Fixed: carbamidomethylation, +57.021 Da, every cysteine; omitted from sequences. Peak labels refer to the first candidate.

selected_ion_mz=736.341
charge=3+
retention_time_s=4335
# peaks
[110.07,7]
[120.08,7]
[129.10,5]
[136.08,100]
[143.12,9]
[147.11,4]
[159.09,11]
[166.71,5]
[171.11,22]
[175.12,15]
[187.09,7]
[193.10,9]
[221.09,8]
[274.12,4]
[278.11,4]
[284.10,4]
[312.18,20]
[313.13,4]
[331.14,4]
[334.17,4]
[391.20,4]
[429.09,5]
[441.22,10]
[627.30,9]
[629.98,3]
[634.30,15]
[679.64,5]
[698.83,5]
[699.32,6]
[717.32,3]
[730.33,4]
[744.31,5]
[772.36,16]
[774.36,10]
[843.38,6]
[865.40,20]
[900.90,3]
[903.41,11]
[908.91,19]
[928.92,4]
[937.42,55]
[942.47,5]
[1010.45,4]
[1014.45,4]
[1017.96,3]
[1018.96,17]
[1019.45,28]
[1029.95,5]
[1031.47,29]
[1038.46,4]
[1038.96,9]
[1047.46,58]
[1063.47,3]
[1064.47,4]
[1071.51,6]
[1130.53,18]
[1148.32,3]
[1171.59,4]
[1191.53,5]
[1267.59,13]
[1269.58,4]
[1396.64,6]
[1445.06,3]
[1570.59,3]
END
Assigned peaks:
175.12	y_1 +R
312.18	y_2 +H
441.22	y_3 +E
627.30	y_4 +W
774.36	y_5 +F
903.41	y_6 +E
1031.47	y_7 +Q
1130.53	y_8 +V
1267.59	y_9 +H
634.30	y_9++
1396.64	y_10 +E
698.83	y_10++
772.36	y_11++ +F
865.40	y_12++ +W
908.91	y_13++ +S
937.42	y_14++ +G
1018.96	y_15++ +Y
679.64	y_15+++
1047.46	y_16++ +G
171.11	b_2 +LG
334.17	b_3 +Y
391.20	b_4 +G
1014.45	y_7-NH3
1010.45	y_15-NH3++
1038.46	y_16-H2O++
1038.96	y_16-NH3++
143.12	a_2
730.33	precursor-H2O+++
193.10	int(GY-CO)
221.09	int(GY)
274.12	int(SW)
278.11	int(GYG)
313.13	int(GSW-H2O)
331.14	int(GSW)
110.07	immonium H
120.08	immonium F
136.08	immonium Y
159.09	immonium W
699.32	y_10++ 13C
1019.45	y_15++ 13C
Matches:
- LGYGSWFEHVQEFWEHR | 99%
Modifications: none | Calculated monoisotopic mass: 2206.0021 Da | Backbone bonds with an ion: 16 of 16 | Species: Homo sapiens

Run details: In terms of species, the sample is from Homo sapiens. Sample details: clinical group: histologically normal; time: fetal; material: brain; extract: SDS-PAGE gel protein fractionation; method: gel fractionation, LTQ Orbitrap Velos; fraction: 21. Enzyme used for proteolysis: trypsin. Fragmentation was carried out by HCD.